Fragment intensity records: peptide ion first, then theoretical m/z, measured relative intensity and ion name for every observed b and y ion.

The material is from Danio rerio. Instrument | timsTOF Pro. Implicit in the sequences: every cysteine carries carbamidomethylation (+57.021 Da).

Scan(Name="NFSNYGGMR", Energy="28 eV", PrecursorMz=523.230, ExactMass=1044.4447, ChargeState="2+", peak_list=[(262.12, 18, "b(2)"), (306.16, 7, "y(2)"), (349.15, 8, "b(3)"), (363.18, 13, "y(3)"), (420.20, 27, "y(4)"), (463.19, 6, "b(4)"), (583.27, 39, "y(5)"), (626.26, 3, "b(5)"), (697.31, 41, "y(6)"), (784.34, 100, "y(7)"), (931.41, 14, "y(8)")])

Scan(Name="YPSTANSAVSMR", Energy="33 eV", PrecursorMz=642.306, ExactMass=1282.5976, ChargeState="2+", peak_list=[(393.19, 37, "y(3)"), (492.26, 39, "y(4)"), (520.24, 54, "b(5)"), (563.30, 33, "y(5)"), (650.33, 100, "y(6)"), (721.32, 67, "b(7)"), (764.37, 45, "y(7)"), (835.41, 60, "y(8)"), (936.46, 15, "y(9)"), (1023.49, 78, "y(10)"), (1120.54, 18, "y(11)")])

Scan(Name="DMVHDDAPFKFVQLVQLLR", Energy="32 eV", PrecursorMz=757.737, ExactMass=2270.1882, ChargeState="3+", peak_list=[(247.07, 19, "b(2)"), (346.14, 20, "b(3)"), (371.25, 51, "y(6)(2+)"), (401.29, 22, "y(3)"), (435.28, 43, "y(7)(2+)"), (441.18, 44, "b(8)(2+)"), (483.20, 52, "b(4)"), (484.82, 48, "y(8)(2+)"), (529.35, 27, "y(4)"), (558.35, 33, "y(9)(2+)"), (578.76, 43, "b(10)(2+)"), (598.23, 23, "b(5)"), (622.40, 95, "y(10)(2+)"), (628.41, 74, "y(5)"), (652.29, 98, "b(11)(2+)"), (701.83, 48, "b(12)(2+)"), (713.26, 32, "b(6)"), (741.50, 81, "y(6)"), (744.46, 28, "y(12)(2+)"), (765.86, 51, "b(13)(2+)"), (779.98, 88, "y(13)(2+)"), (784.29, 95, "b(7)"), (822.40, 42, "b(14)(2+)"), (837.49, 12, "y(14)(2+)"), (869.56, 100, "y(7)"), (871.93, 39, "b(15)(2+)"), (881.35, 25, "b(8)"), (895.00, 18, "y(15)(2+)"), (935.96, 28, "b(16)(2+)"), (963.53, 57, "y(16)(2+)"), (968.63, 79, "y(8)"), (992.50, 23, "b(17)(2+)"), (1013.07, 33, "y(17)(2+)"), (1028.41, 70, "b(9)"), (1115.69, 8, "y(9)"), (1156.51, 9, "b(10)"), (1243.79, 16, "y(10)")])

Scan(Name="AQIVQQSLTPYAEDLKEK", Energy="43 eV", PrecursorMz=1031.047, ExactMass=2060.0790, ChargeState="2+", peak_list=[(200.10, 17, "b(2)"), (276.16, 24, "y(2)"), (313.19, 100, "b(3)"), (404.25, 28, "y(3)"), (412.26, 60, "b(4)"), (517.33, 68, "y(4)"), (540.31, 42, "b(5)"), (632.36, 24, "y(5)"), (668.37, 6, "b(6)"), (755.40, 8, "b(7)"), (761.40, 40, "y(6)"), (832.44, 16, "y(7)"), (868.49, 6, "b(8)"), (969.54, 52, "b(9)"), (995.50, 6, "y(8)"), (1092.56, 40, "y(9)"), (1193.60, 39, "y(10)"), (1229.65, 14, "b(11)"), (1306.69, 14, "y(11)"), (1393.72, 14, "y(12)"), (1521.78, 6, "y(13)")])